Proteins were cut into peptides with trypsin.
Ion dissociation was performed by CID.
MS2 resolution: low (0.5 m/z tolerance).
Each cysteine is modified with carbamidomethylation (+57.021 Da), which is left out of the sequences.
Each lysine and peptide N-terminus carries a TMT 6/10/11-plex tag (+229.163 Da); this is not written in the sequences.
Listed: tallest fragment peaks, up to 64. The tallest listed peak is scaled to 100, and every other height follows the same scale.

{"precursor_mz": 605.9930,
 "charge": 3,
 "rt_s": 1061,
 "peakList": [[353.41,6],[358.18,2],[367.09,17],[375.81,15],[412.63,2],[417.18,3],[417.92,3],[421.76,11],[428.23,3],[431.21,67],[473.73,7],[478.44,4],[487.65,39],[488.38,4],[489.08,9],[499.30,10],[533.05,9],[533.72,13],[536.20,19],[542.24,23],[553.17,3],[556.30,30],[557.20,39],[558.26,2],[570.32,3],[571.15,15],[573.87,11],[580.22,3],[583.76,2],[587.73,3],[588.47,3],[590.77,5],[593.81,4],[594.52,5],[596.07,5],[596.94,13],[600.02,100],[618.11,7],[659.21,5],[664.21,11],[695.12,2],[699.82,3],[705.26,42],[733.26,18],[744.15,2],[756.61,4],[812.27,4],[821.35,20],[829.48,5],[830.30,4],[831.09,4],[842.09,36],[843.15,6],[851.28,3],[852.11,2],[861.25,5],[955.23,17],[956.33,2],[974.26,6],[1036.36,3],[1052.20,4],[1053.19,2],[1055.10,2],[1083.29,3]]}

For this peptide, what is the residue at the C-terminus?
R, arginine.

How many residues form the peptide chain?
Length: 14 residues.

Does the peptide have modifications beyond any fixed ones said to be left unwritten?
None to report.

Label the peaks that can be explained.
417.92 y3+, 489.08 y4+, 618.11 y5+, 705.26 y6+, 842.09 y7+, 421.76 y7++, 955.23 y8+, 1083.29 y9+, 542.24 y9++, 659.21 y11++, 428.23 b2+, 499.30 b3+, 733.26 b5+, 367.09 b5++, 861.25 b6+, 431.21 b6++, 487.65 b7++, 556.30 b8++, 664.21 b10++, 699.82 b11++, 821.35 b13++, 533.05 y9-H2O++, 843.15 y7+ isotope, 956.33 y8+ isotope

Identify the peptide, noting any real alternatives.
VVAPHQLHSEANER (99%)

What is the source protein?
Mitochondrial import inner membrane translocase subunit Tim29 (Timm29, Q8BGX2), residues 204 to 217.

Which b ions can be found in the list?
b2, b3, b5, b6, b7, b8, b10, b11 and b13.

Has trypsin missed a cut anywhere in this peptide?
It has none.